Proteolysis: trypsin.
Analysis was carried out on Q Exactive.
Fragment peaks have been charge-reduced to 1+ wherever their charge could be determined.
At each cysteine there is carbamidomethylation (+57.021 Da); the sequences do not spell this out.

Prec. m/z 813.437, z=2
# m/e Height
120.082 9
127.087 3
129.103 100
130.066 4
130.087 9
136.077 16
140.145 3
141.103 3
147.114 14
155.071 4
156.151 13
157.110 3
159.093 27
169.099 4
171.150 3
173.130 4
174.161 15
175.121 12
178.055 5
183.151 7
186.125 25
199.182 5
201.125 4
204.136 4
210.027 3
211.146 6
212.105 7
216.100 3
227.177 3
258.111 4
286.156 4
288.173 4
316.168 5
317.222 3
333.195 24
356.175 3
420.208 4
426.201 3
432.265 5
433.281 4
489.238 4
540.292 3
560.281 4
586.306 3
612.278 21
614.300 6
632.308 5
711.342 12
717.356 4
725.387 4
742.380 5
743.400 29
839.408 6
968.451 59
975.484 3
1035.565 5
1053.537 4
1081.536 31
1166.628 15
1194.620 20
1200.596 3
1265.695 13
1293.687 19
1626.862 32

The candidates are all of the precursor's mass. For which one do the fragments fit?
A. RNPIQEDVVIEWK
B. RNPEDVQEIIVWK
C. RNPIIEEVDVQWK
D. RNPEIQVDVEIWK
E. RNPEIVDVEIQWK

B, RNPEDVQEIIVWK. The number of matched b and y ions is 3 for A, 12 for B, 3 for C, 3 for D and 3 for E.

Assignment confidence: 99%
Assignments:
129.10	y1-H2O
130.09	y1-NH3
147.11	y1
159.09	imm W
316.17	y2-NH3
333.20	y2
356.18	b6 2+
420.21	b7 2+
432.27	y3
612.28	b5
711.34	b6
839.41	b7
968.45	b8
1053.54	a9
1081.54	b9
1166.63	a10
1194.62	b10
1265.70	a11
1293.69	b11